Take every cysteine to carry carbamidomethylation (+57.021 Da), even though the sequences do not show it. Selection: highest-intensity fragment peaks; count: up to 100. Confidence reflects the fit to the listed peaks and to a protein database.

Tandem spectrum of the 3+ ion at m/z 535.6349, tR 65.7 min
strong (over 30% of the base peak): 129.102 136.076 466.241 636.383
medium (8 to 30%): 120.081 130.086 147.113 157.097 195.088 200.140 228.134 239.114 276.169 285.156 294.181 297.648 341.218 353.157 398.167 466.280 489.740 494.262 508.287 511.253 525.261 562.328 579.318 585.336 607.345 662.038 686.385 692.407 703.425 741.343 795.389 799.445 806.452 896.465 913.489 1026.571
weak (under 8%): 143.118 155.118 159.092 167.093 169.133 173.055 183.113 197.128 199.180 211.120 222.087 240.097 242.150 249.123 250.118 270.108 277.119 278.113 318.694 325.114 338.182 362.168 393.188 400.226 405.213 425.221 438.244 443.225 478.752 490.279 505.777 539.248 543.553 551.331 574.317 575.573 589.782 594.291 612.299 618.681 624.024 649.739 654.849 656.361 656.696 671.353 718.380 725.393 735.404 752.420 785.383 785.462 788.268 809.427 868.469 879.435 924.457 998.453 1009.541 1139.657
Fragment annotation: {"y1": 147.113, "y3": 466.280, "y5": 636.383, "y5(2+)": 318.694, "y6": 799.445, "y6(2+)": 400.226, "y7": 913.489, "y8": 1026.571, "y9": 1139.657, "y12(2+)": 752.420, "b2": 239.114, "b3": 353.157, "b4": 466.241, "b5": 579.318, "b6": 692.407, "b7": 806.452, "y1-H2O": 129.102, "y1-NH3": 130.086, "y7-NH3": 896.465, "y8-NH3": 1009.541, "a2": 211.120, "a4": 438.244, "a5": 551.331, "NL-CO internal": 200.140, "NL internal": 228.134, "NY-CO internal": 250.118, "NY internal": 278.113, "NLL internal": 341.218, "GLYR internal": 490.279, "imm Y": 136.076}
Best candidate: THNLLLNYGLYRK
Match probability: 99%
Competing matches: none in contention
Modifications: none
Formula: C74H117N21O19
Theoretical neutral mass: 1603.8835 Da
Precursor mass error: -0.4 ppm
Matched intensity: 52%
Neutral mass: 1603.883 Da
Specificity: one end was not made by the enzyme

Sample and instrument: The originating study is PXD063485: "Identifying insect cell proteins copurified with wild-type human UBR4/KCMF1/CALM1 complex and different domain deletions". The sample material stems from Trichoplusia ni. The sample: strain: High Five cells; material: purified recombinant human UBR4/KCMF1/CALM1 complex with copurified insect proteins; extract: HisTrap affinity and size-exclusion purification. Digest: trypsin. For these measurements the instrument was Orbitrap Exploris 480 and fragmentation was done by HCD.